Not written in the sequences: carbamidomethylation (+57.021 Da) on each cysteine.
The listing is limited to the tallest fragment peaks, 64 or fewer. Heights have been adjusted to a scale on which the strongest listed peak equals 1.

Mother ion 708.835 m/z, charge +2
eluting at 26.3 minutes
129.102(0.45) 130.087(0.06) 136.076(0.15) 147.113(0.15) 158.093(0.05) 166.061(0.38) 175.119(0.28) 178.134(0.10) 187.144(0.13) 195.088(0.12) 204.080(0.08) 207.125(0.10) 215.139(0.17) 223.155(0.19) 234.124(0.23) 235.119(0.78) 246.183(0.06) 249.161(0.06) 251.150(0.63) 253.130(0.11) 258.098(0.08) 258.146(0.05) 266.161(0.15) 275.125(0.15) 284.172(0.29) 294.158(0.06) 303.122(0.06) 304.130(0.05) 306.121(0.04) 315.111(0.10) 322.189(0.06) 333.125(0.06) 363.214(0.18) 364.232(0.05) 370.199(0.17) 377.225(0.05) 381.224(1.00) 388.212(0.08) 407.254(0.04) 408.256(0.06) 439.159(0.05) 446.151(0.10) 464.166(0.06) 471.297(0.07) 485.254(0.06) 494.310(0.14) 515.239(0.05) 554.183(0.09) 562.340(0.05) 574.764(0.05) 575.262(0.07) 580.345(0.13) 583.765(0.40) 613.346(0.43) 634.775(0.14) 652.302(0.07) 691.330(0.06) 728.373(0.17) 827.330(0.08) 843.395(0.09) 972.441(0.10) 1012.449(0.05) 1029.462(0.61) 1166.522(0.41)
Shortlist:
  LHHGEDDKYFR (99%)
Modifications: none | Elemental formula: C63H89N19O19 | Calculated monoisotopic mass: 1415.6582 Da | Explained intensity: 39% | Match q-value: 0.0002 | Observed mass: 1415.655 Da | Order taken from the database: none
Fragment annotation: y1 = 175.119, y2 = 322.189, y3 = 485.254, y4 = 613.346, y5 = 728.373, y6 = 843.395, y7 = 972.441, y8 = 1029.462, y8^2 = 515.239, y9 = 1166.522, y9^2 = 583.765, y10^2 = 652.302, b2 = 251.150, b3 = 388.212, y1-NH3 = 158.093, y9-H2O^2 = 574.764, b3-H2O = 370.199, a2 = 223.155, int. HGED = 439.159, immonium Y = 136.076, y9-H2O^2 isotope = 575.262

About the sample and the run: Digestion was done with trypsin. Instrument: Q Exactive.